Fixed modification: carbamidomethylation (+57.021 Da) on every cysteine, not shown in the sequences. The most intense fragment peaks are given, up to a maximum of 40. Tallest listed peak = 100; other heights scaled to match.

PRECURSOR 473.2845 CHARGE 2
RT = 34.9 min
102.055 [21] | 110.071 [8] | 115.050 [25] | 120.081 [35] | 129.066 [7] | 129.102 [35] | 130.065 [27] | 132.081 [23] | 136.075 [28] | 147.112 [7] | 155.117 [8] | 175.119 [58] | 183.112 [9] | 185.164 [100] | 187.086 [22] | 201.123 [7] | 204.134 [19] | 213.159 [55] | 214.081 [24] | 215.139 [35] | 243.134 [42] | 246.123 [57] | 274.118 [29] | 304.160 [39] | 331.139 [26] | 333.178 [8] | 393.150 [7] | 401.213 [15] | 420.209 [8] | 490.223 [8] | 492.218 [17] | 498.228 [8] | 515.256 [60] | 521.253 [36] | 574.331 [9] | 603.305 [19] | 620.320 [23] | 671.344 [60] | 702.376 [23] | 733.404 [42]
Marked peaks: Imm-E (102.055), y(1)-H2O (129.102), y(1) (147.112), a(2) (185.164), y(2) (204.134), b(2) (213.159), y(3) (333.178), y(4) (420.209), y(5) (521.253), y(6)-NH3 (603.305), y(6) (620.320), y(7) (733.404)
Ranked matches:
1. LVIVTSEGK | 0.99
Modified residues: none; Theoretical neutral mass: 944.5542 Da; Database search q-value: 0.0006; Measured neutral mass: 944.554 Da

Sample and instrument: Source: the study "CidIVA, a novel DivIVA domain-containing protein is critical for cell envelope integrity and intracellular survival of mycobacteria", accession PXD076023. The sample: organism: Mycobacterium smegmatis; material: cell lysate immunoprecipitate; treatment: anti-FLAG pull-down; time: 12 h growth. The proteins underwent trypsin digestion. The spectra come from orbitrap, and fragmentation was by HCD.